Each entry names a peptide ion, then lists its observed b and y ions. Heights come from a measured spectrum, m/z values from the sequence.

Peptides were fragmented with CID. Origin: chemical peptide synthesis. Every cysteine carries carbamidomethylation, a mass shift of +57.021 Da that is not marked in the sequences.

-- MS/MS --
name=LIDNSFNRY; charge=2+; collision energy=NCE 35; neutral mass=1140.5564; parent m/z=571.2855
#m/e,Intensity,Annotation
1028.480,3,y_8
960.490,6,b_8
915.396,100,y_7
804.389,2,b_7
800.369,18,y_6
690.346,3,b_6
686.326,18,y_5
599.294,29,y_4
543.277,10,b_5
514.743,4,y_8^2
480.749,17,b_8^2
458.201,7,y_7^2
456.245,6,b_4
452.225,19,y_3
400.688,1,y_6^2
342.202,10,b_3
338.182,9,y_2
300.150,1,y_4^2
227.175,23,b_2
182.081,3,y_1

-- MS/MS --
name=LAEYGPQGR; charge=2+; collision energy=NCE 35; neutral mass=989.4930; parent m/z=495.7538
#m/e,Intensity,Annotation
877.416,11,y_8
816.389,4,b_8
806.379,37,y_7
759.367,4,b_7
677.337,55,y_6
631.309,7,b_6
534.256,13,b_5
514.273,60,y_5
477.234,100,b_4
457.252,28,y_4
439.212,17,y_8^2
403.693,17,y_7^2
360.199,4,y_3
339.172,4,y_6^2
314.171,28,b_3
257.640,4,y_5^2
232.140,16,y_2
229.130,6,y_4^2
185.128,22,b_2
175.119,7,y_1

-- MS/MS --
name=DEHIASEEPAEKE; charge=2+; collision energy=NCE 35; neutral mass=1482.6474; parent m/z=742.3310
#m/e,Intensity,Annotation
1336.602,1,b_12
1239.585,2,y_11
1208.507,39,b_11
1102.526,27,y_10
1079.464,11,b_10
1008.427,2,b_9
989.442,100,y_9
918.405,44,y_8
911.374,57,b_8
831.373,10,y_7
782.332,11,b_7
702.330,15,y_6
684.818,31,y_12^2
668.804,5,b_12^2
653.289,8,b_6
620.296,63,y_11^2
604.757,3,b_11^2
573.288,60,y_5
566.257,28,b_5
551.767,1,y_10^2
540.236,1,b_10^2
504.717,1,b_9^2
495.225,35,y_9^2
495.220,35,b_4
476.235,2,y_4
456.191,1,b_8^2
416.190,1,y_7^2
405.198,4,y_3
382.136,43,b_3
327.148,1,b_6^2
276.155,9,y_2
245.077,1,b_2

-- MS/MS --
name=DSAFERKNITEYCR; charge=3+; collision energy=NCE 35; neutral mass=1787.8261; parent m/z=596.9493
#m/e,Intensity,Annotation
1291.628,1,b_11
1162.585,1,b_10
1083.525,1,y_8
1061.537,1,b_9
955.430,7,y_7
948.453,2,b_8
841.387,18,y_6
837.407,2,y_13^2
834.410,12,b_7
807.865,2,b_13^2
793.891,71,y_12^2
758.372,100,y_11^2
728.303,72,y_5
706.315,3,b_6
684.838,30,y_10^2
646.318,3,b_11^2
627.255,32,y_4
620.317,36,y_9^2
581.796,3,b_10^2
550.214,4,b_5
542.266,4,y_8^2
498.213,25,y_3
478.219,1,y_7^2
474.730,11,b_8^2
421.197,4,y_6^2
421.172,4,b_4
417.709,6,b_7^2
364.655,2,y_5^2
353.661,1,b_6^2
335.150,2,y_2
314.131,1,y_4^2
274.103,4,b_3
203.066,3,b_2
175.119,3,y_1
168.078,1,y_2^2

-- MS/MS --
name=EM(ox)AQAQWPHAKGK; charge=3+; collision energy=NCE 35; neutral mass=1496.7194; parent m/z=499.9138
#m/e,Intensity,Annotation
1095.468,1,b_9
951.516,1,y_8
861.356,1,b_7
823.457,2,y_7
684.846,2,y_12^2
676.314,3,b_12^2
675.277,2,b_6
647.803,1,b_11^2
637.378,9,y_6
611.328,59,y_11^2
583.756,1,b_10^2
575.809,31,y_10^2
548.237,1,b_9^2
547.218,1,b_5
540.325,1,y_5
511.780,100,y_9^2
476.262,36,y_8^2
476.181,36,b_4
412.232,44,y_7^2
403.266,5,y_4
348.122,2,b_3
332.229,1,y_3
319.193,9,y_6^2
277.085,2,b_2
270.666,4,y_5^2
204.134,1,y_2
202.137,1,y_4^2
147.113,1,y_1

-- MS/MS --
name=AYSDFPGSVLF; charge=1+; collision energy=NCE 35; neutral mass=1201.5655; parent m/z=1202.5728
#m/e,Intensity,Annotation
1131.536,1,y_10
1037.494,83,b_10
968.472,6,y_9
924.410,100,b_9
881.440,2,y_8
825.341,11,b_8
766.413,18,y_7
738.309,4,b_7
681.288,2,b_6
619.345,99,y_6
584.235,4,b_5
522.292,1,y_5
465.271,1,y_4
437.167,1,b_4
378.239,1,y_3

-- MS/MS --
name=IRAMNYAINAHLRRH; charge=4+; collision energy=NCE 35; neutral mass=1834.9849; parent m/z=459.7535
#m/e,Intensity,Annotation
933.497,1,b_8
861.958,1,y_14^2
820.413,7,b_7
789.459,1,y_6
783.907,1,y_13^2
749.376,13,b_6
748.389,1,y_12^2
718.422,1,y_5
684.864,1,b_12^2
682.868,3,y_11^2
628.322,1,b_11^2
625.847,14,y_10^2
586.313,11,b_5
574.974,1,y_14^3
560.979,3,b_14^3
559.792,1,b_10^2
544.315,77,y_9^2
524.274,2,b_9^2
522.941,2,y_13^3
508.945,100,b_13^3
508.797,100,y_8^2
499.261,1,y_12^3
472.270,2,b_4
468.279,1,y_3
467.252,1,b_8^2
452.255,42,y_7^2
419.217,1,b_11^3
417.567,12,y_10^3
410.710,22,b_7^2
395.233,7,y_6^2
375.192,12,b_6^2
363.213,11,y_9^3
341.230,1,b_3
339.534,17,y_8^3
312.178,1,y_2
301.839,2,y_7^3
293.660,2,b_5^2
291.185,1,y_4^2
270.192,1,b_2
263.825,1,y_6^3
240.146,1,y_5^3
236.639,1,b_4^2
171.118,1,b_3^2
156.765,1,y_3^3
156.077,2,y_1

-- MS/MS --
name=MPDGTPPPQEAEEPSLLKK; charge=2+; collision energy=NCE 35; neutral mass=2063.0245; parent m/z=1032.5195
#m/e,Intensity,Annotation
1932.991,1,y_18
1917.926,1,b_18
1835.938,1,y_17
1789.831,2,b_17
1720.912,1,y_16
1676.747,1,b_16
1663.890,1,y_15
1563.663,15,b_15
1562.842,42,y_14
1476.631,1,b_14
1465.790,13,y_13
1379.578,7,b_13
1368.737,7,y_12
1271.684,1,y_11
1250.536,2,b_12
1143.626,2,y_10
1121.493,1,b_11
1050.456,1,b_10
1014.583,23,y_9
966.999,4,y_18^2
959.467,1,b_18^2
943.546,3,y_8
921.413,1,b_9
918.473,12,y_17^2
860.959,15,y_16^2
832.449,2,y_15^2
814.503,4,y_7
781.925,100,y_14^2
733.398,11,y_13^2
696.302,1,b_7
685.461,19,y_6
636.346,1,y_11^2
599.249,1,b_6
588.408,1,y_5
572.316,1,y_10^2
502.197,6,b_5
501.376,1,y_4
401.149,1,b_4
388.292,1,y_3
344.127,1,b_3

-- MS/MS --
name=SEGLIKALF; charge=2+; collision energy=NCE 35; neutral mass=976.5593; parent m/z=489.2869
#m/e,Intensity,Annotation
812.488,100,b_8
761.492,98,y_7
704.471,5,y_6
699.404,14,b_7
628.366,5,b_6
591.386,80,y_5
500.271,16,b_5
478.302,37,y_4
445.771,2,y_8^2
406.747,14,b_8^2
387.187,43,b_4
381.250,1,y_7^2
352.739,1,y_6^2
350.207,3,y_3
350.205,3,b_7^2
296.197,1,y_5^2
279.170,19,y_2
274.103,16,b_3
217.082,42,b_2
166.086,39,y_1

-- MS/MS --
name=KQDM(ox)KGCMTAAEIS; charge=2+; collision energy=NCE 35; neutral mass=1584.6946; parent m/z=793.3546
#m/e,Intensity,Annotation
1457.607,1,y_13
1367.575,1,b_12
1329.548,2,y_12
1238.533,4,b_11
1214.521,6,y_11
1167.495,4,b_10
1096.458,4,b_9
1067.486,1,y_10
995.411,5,b_8
939.391,1,y_9
882.370,1,y_8
864.370,3,b_7
740.833,100,b_13^2
729.307,4,y_13^2
722.339,3,y_7
704.340,2,b_6
684.291,44,b_12^2
665.278,1,y_12^2
647.318,5,b_5
619.770,13,b_11^2
591.298,1,y_6
584.251,5,b_10^2
548.733,1,b_9^2
519.223,2,b_4
498.209,1,b_8^2
490.251,1,y_5
419.214,1,y_4
372.188,5,b_3
348.177,1,y_3
257.161,1,b_2

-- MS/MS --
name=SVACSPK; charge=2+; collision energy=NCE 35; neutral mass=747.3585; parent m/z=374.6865
#m/e,Intensity,Annotation
661.334,1,y_6
602.260,1,b_6
562.265,100,y_5
505.208,1,b_5
491.228,6,y_4
418.175,1,b_4
331.198,2,y_3
331.171,2,y_6^2
281.636,1,y_5^2
258.145,3,b_3
246.118,1,y_4^2
244.166,1,y_2
187.108,32,b_2
147.113,1,y_1